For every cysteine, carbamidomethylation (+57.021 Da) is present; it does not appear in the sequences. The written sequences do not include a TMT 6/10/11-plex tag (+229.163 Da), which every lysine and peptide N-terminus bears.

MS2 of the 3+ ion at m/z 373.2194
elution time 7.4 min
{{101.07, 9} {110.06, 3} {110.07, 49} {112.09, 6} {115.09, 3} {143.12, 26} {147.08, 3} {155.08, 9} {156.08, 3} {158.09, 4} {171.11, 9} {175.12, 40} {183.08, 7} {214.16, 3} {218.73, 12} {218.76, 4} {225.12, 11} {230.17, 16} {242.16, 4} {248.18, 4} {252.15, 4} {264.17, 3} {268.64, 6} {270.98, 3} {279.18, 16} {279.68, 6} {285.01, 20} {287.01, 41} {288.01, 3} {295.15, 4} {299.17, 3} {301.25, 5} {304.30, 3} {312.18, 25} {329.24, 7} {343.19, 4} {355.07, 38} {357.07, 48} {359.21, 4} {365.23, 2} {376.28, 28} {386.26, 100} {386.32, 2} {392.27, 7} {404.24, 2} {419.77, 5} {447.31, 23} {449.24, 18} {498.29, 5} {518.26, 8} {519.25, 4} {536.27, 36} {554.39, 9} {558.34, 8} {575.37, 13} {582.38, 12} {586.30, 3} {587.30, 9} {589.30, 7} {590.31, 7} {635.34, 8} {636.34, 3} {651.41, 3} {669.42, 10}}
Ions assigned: y1+ +R (175.12), y2+ +H (312.18), y3+ +H (449.24), y3++ (225.12), y4+ +S (536.27), y4++ (268.64), y5+ +V (635.34), b1+ +V (329.24), b2+ +G (386.26), b4+ +PV (582.38), b5+ +S (669.42), y1-NH3+ (158.09), y2-NH3+ (295.15), y4-H2O+ (518.26), y4-NH3+ (519.25), b5-H2O+ (651.41), a1+ (301.25), a4+ (554.39), internal-GP (155.08), imm. H (110.07), imm. R-NH3 (112.09), cleaved tag (230.17)
Likeliest peptide: VGPVSHHR
Assignment confidence: 99%
Mods: only the fixed ones | Molecular formula: C46[13C]4H81N16[15N]O12 | Mass error: +0.8 ppm | Share of listed intensity explained: 49% | Neutral mass: 1116.636 Da

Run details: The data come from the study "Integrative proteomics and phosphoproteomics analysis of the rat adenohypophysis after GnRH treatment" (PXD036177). Taxonomy: Rattus norvegicus. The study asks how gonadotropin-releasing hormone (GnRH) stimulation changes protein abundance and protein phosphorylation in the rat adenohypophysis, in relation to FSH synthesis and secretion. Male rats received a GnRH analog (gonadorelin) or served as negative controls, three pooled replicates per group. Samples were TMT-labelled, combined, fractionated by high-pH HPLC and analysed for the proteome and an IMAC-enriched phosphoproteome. The enzyme used for digestion was trypsin. Instrument and fragmentation method: Q Exactive HF, HCD.